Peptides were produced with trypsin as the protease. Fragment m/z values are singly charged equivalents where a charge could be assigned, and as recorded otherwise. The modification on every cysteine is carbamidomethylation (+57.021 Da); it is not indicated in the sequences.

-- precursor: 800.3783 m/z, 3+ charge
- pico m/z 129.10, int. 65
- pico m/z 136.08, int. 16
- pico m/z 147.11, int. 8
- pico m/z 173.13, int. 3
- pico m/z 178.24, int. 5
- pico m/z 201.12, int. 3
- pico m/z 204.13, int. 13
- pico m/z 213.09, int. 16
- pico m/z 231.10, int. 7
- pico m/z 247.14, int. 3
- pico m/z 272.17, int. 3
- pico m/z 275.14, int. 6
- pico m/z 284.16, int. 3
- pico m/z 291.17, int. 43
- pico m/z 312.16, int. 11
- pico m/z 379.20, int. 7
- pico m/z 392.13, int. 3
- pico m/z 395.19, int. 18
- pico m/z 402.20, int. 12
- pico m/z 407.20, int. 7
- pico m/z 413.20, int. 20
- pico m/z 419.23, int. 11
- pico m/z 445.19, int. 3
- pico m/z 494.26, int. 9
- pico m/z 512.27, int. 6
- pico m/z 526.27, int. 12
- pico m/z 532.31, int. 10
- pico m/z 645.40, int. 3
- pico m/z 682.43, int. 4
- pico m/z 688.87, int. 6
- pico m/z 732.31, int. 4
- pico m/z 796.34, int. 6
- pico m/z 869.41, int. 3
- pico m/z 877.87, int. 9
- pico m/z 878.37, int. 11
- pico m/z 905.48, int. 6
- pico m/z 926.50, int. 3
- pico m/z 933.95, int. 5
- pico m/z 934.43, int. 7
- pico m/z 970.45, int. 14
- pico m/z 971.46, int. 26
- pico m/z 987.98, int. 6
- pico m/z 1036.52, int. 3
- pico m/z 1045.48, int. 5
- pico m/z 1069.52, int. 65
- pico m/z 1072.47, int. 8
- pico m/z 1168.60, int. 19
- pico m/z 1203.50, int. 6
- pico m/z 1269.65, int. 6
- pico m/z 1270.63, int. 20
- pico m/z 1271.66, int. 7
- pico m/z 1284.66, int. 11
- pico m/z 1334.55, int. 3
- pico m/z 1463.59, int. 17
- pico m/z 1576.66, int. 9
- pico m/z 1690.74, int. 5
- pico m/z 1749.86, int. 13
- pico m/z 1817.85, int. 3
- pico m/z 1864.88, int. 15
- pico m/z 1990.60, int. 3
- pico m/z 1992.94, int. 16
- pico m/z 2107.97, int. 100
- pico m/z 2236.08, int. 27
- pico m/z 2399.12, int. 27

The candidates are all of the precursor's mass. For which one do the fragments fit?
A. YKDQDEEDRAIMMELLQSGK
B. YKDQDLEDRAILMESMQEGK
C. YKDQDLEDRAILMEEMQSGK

Choice A (YKDQDEEDRAIMMELLQSGK).

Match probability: 99%
Assignments: {"y1-H2O+": 129.10, "imm(Y)": 136.08, "y1+": 147.11, "y2+": 204.13, "b2-NH3+": 275.14, "y3+": 291.17, "a3+": 379.20, "internal-MME": 392.13, "y4-NH3+": 402.20, "b3+": 407.20, "y4+": 419.23, "y5+": 532.31, "y6+": 645.40, "y12++": 688.87, "b14++": 877.87, "y8+": 905.48, "b15++": 934.43, "y17-H2O++": 987.98, "y9+": 1036.52, "y18-H2O++": 1045.48, "y15+": 1749.86, "y16+": 1864.88, "y17+": 1992.94, "y18+": 2107.97, "y19+": 2236.08, "prec+": 2399.12}